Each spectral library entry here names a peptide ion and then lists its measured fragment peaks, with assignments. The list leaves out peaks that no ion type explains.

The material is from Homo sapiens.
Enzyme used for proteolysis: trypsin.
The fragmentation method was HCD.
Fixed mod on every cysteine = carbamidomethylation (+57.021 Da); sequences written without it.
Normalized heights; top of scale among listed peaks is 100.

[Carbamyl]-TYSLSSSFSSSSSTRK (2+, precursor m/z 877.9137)
129.102 8 y(1)-H2O
136.076 22 immonium Y
290.113 28 b(2)-H2O
308.123 10 b(2)
377.145 77 b(3)-H2O
395.156 42 b(3)
490.229 52 b(4)-H2O
508.240 21 b(4)
577.260 8 b(5)-H2O
595.273 21 b(5)
624.295 12 y(12)++
664.294 8 b(6)-H2O
724.354 27 y(14)++
752.393 19 y(7)
805.885 32 y(15)++
839.421 33 y(8)
868.906 27 prec-H2O++
869.404 45 prec-NH3++
986.487 25 y(9)
1073.519 33 y(10)
1160.555 46 y(11)
1247.585 100 y(12)
1360.672 23 y(13)
1447.700 17 y(14)
Assignment confidence: very strong

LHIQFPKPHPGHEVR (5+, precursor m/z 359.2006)
102.055 16 immonium E
110.071 77 immonium H
120.081 100 immonium F
127.086 23 internal-PG-CO
155.081 27 internal-PG
175.119 63 y(1)
223.155 24 a(2)
226.155 19 internal-PK
232.125 24 y(6)+++
235.118 44 internal-PH
251.150 62 b(2)
270.648 19 y(4)++
274.187 30 y(2)
299.158 17 y(5)++
347.684 61 y(6)++
364.234 16 b(3)
403.230 23 y(3)
464.740 20 y(8)++
597.310 20 y(5)
694.361 45 y(6)
Assignment confidence: very strong